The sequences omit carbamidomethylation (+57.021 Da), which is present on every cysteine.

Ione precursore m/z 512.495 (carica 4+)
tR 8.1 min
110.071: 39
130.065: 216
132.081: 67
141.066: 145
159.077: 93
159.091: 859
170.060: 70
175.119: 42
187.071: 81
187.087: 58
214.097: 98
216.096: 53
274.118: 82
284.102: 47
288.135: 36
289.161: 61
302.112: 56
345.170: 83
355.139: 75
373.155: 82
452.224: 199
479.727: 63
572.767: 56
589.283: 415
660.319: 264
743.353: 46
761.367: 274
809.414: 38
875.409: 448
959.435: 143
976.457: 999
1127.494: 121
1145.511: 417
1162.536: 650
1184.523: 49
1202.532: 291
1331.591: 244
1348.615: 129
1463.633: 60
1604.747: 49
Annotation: 452.224 y8^2+ | 1463.633 y14 | 1127.494 b12-NH3
Proposed sequence: AGNDLIESSAGEEASNLQNK
Probability correct: 60%
Neutral mass: 2045.951 Da

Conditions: Digestion enzyme: trypsin. MS/MS acquired on Orbitrap Fusion Lumos.